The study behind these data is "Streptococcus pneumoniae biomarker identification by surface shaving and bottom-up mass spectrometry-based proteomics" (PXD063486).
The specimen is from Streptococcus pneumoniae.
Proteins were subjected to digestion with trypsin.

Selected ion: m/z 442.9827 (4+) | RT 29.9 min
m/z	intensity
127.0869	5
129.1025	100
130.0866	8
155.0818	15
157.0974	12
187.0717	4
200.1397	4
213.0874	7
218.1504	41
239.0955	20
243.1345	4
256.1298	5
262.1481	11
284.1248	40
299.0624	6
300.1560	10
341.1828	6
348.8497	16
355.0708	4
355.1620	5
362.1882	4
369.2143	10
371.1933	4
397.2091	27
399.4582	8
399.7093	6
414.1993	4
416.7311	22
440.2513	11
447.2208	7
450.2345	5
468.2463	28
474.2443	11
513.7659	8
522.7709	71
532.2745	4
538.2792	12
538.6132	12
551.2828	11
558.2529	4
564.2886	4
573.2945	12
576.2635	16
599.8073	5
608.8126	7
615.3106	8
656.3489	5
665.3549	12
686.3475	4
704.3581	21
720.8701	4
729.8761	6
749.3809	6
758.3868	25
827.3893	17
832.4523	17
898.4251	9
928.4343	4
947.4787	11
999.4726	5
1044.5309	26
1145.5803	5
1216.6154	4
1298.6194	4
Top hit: GVPGELATPDKKENDAK - 99%
Calculated monoisotopic mass: 1767.9003 Da | Precursor mass error: +0.8 ppm | Intensity explained: 81% | Bond coverage: 13 of 16 | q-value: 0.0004 | Observed mass: 1767.902 Da | Order not shown by the fragments: G1-V2, N14-D15, A16-K17
Fragment assignments: [(218.1504, "y2"), (447.2208, "y4"), (576.2635, "y5"), (704.3581, "y6"), (832.4523, "y7"), (416.7311, "y7^2"), (947.4787, "y8"), (474.2443, "y8^2"), (1044.5309, "y9"), (522.7709, "y9^2"), (348.8497, "y9^3"), (1145.5803, "y10"), (573.2945, "y10^2"), (1216.6154, "y11"), (608.8126, "y11^2"), (665.3549, "y12^2"), (729.8761, "y13^2"), (758.3868, "y14^2"), (538.2792, "y15^3"), (157.0974, "b2"), (130.0866, "y1-NH3"), (200.1397, "y2-H2O"), (558.2529, "y5-H2O"), (686.3475, "y6-H2O"), (513.7659, "y9-H2O^2"), (564.2886, "y10-H2O^2"), (599.8073, "y11-H2O^2"), (656.3489, "y12-H2O^2"), (720.8701, "y13-H2O^2"), (749.3809, "y14-H2O^2"), (129.1025, "a2"), (127.0869, "int PG-CO"), (155.0818, "int PG"), (187.0717, "int GE"), (213.0874, "int PD"), (243.1345, "int EL"), (284.1248, "int PGE"), (300.1560, "int GEL"), (341.1828, "int PDK"), (371.1933, "int GELA"), (397.2091, "int PGEL"), (468.2463, "int PGELA"), (538.6132, "y15^3 M+1")]